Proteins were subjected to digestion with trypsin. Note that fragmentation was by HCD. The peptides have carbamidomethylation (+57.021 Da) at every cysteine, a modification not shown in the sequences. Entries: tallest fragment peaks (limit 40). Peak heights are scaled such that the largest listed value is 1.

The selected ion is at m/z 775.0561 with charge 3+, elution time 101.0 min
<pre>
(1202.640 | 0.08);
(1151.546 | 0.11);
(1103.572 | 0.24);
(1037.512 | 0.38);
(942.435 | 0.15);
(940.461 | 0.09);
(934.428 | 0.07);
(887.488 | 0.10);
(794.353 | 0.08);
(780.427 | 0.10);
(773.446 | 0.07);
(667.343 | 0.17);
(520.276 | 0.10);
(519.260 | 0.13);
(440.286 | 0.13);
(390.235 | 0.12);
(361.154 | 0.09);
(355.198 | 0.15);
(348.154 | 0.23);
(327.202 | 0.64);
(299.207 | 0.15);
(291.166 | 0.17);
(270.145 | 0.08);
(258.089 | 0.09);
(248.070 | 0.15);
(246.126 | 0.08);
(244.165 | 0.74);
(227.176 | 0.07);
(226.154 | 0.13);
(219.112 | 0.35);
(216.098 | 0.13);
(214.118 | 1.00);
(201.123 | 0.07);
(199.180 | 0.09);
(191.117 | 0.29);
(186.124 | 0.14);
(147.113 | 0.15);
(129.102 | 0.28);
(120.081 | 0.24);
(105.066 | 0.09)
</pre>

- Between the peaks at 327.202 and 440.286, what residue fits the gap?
  That is a gap of 113.084, so it matches leucine or isoleucine (L/I) (residue mass 113.084).

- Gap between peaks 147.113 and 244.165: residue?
  The gap is 97.052, which matches proline (P), residue mass 97.053.

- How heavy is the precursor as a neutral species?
  2322.146 Da, calculated as (m/z − 1.00728) × 3.

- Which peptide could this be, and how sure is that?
  [Carbamyl]-GLLLSCIEDKNPCIFFEPK (very high)

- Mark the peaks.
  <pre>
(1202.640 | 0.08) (?);
(1151.546 | 0.11) (y9);
(1103.572 | 0.24) (?);
(1037.512 | 0.38) (y8);
(942.435 | 0.15) (y15++);
(940.461 | 0.09) (y7);
(934.428 | 0.07) (?);
(887.488 | 0.10) (?);
(794.353 | 0.08) (internal-PCIFFE);
(780.427 | 0.10) (y6);
(773.446 | 0.07) (?);
(667.343 | 0.17) (y5);
(520.276 | 0.10) (y4);
(519.260 | 0.13) (y8++);
(440.286 | 0.13) (b4);
(390.235 | 0.12) (?);
(361.154 | 0.09) (internal-LSC);
(355.198 | 0.15) (y3-H2O);
(348.154 | 0.23) (?);
(327.202 | 0.64) (b3);
(299.207 | 0.15) (a3);
(291.166 | 0.17) (?);
(270.145 | 0.08) (?);
(258.089 | 0.09) (internal-PC);
(248.070 | 0.15) (internal-SC);
(246.126 | 0.08) (?);
(244.165 | 0.74) (y2);
(227.176 | 0.07) (internal-LL);
(226.154 | 0.13) (y2-H2O);
(219.112 | 0.35) (?);
(216.098 | 0.13) (?);
(214.118 | 1.00) (b2);
(201.123 | 0.07) (internal-LS);
(199.180 | 0.09) (internal-LL-CO);
(191.117 | 0.29) (?);
(186.124 | 0.14) (a2);
(147.113 | 0.15) (y1);
(129.102 | 0.28) (y1-H2O);
(120.081 | 0.24) (immonium F);
(105.066 | 0.09) (?)
</pre>

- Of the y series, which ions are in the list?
  y1, y2, y4, y5, y6, y7, y8, y9 and y15.

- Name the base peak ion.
  m/z 214.118 represents b2, namely the first 2 residues (GL), charge 1+.

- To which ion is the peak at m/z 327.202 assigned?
  Ion b3 is the peak at m/z 327.202: the first 3 residues (GLL), charge 1+.

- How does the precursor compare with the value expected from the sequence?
  Theoretical m/z = 775.0536, thus error = +3.3 ppm.